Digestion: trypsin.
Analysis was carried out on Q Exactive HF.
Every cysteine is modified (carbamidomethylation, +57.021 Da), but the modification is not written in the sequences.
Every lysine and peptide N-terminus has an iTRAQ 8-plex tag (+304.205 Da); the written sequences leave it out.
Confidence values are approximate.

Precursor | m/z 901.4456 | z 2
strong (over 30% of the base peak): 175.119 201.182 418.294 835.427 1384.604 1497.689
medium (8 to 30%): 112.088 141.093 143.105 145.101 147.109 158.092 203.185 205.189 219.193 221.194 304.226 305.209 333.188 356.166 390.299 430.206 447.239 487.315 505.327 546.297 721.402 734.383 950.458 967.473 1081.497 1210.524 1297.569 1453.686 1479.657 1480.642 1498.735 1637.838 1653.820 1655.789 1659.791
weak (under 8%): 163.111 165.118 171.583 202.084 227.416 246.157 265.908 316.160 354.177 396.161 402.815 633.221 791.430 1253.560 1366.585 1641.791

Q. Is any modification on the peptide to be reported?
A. Yes, it carries deamidation on N6.

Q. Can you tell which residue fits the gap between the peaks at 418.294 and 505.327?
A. gap=87.033; residue=serine (S); residue mass=87.032

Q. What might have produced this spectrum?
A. LSSEMN[+0.9840]TSTVNSAR
Confidence: almost certain
Not ruled out: none

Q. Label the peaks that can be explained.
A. 112.088 -> immonium R-17, 158.092 -> y1-17, 175.119 -> y1, 202.084 -> internal-NS, 246.157 -> y2, 316.160 -> y3-17, 333.188 -> y3, 390.299 -> a1, 418.294 -> b1, 430.206 -> y4-17, 447.239 -> y4, 487.315 -> b2-18, 505.327 -> b2, 546.297 -> y5, 721.402 -> b4, 734.383 -> y7, 835.427 -> y8, 950.458 -> y9, 967.473 -> b6, 1081.497 -> y10, 1210.524 -> y11, 1297.569 -> y12, 1366.585 -> y13-18, 1384.604 -> y13

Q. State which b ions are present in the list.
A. b1, b2, b4 and b6.

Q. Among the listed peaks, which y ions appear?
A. y1, y2, y3, y4, y5, y7, y8, y9, y10, y11, y12 and y13.